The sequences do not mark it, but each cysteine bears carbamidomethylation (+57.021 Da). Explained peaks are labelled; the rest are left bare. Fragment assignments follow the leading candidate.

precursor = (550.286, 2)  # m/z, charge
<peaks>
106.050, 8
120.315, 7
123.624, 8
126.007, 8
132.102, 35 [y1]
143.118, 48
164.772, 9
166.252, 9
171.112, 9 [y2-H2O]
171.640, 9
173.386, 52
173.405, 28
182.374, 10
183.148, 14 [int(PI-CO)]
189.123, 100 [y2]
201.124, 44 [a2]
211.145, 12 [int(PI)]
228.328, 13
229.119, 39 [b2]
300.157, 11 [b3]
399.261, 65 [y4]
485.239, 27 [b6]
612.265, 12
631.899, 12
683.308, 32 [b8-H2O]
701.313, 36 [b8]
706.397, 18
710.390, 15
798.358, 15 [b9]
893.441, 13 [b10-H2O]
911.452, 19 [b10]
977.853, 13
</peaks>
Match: DLAGGASEPIGL, near certain, 99%
Molecular formula: C47H78N12O18 | Share of listed intensity explained: 63% | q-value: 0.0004 | Protein: Phenylalanine--tRNA ligase beta subunit (pheT, A0A0D8FSR6) | Location: 535-546 | Species: Ferrimicrobium acidiphilum | Stretches of unproven order: D1-L2, G4-A6, S7-E8

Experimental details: The sample under study is from Ferrimicrobium acidiphilum DSM 19497. Sample conditions: run type: fraction series; strain: DSM 19497; material: cells; fraction: basic reverse phase fraction 05. The proteins had been digested by trypsin. Instrument: Orbitrap Fusion; fragmentation: HCD.